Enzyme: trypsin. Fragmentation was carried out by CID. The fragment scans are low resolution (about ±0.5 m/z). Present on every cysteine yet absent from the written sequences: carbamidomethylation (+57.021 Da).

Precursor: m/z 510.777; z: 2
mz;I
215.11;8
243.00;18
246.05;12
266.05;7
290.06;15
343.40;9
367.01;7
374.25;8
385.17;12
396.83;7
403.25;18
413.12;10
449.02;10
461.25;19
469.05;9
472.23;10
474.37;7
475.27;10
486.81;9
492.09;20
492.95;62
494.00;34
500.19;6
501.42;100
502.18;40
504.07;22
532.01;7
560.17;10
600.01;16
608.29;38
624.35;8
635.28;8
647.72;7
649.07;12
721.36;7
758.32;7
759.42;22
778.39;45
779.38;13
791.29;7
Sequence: LEGLFSQAR
Est. probability: 99%
Chemical formula: C45H73N13O14; Backbone bonds with an ion: 6 of 8; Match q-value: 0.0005; Neutral mass: 1019.539 Da; Order taken from the database: L1-E2, A8-R9
Identified fragments: a2 at 215.11; b2 at 243.00; y2 at 246.05; y3 at 374.25; a4 at 385.17; b4 at 413.12; y4 at 461.25; parent-H2O++ at 501.42; b5 at 560.17; y5 at 608.29; y6 at 721.36; b7-NH3 at 758.32; y7 at 778.39; y7 iso1 at 779.38